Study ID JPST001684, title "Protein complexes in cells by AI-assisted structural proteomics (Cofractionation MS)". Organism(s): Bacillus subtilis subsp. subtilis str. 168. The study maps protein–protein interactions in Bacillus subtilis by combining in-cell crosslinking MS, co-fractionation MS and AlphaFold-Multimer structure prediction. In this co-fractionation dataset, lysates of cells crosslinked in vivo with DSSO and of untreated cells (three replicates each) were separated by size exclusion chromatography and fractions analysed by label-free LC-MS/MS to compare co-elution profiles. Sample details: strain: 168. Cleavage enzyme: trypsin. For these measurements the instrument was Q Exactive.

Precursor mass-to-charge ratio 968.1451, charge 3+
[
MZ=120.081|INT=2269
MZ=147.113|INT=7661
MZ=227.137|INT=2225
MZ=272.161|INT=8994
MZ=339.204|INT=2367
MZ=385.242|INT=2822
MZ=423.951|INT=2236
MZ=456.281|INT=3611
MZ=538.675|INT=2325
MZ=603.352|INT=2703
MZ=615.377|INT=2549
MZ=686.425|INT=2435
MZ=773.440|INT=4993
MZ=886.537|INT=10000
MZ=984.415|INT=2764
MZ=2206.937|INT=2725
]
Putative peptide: SALLAFNPDQEAEANEANMLSAIQQVK (fairly confident)
Modified residues: none; Elemental formula: C124H200N34O44S; Calculated mass: 2901.4178 Da; Share of listed intensity explained: 77%; From protein: Protein YloV (yloV, O34751); Observed mass: 2901.413 Da; Cleavage: one end was not made by the enzyme; Order not shown by the fragments: S1-L3, N7-M19, I23-V26
Ion assignments:
y1: 147.113
y5: 615.377
y6: 686.425
y7: 773.440
y8: 886.537
b3: 272.161
b4: 385.242
b5: 456.281
b6: 603.352
immonium F: 120.081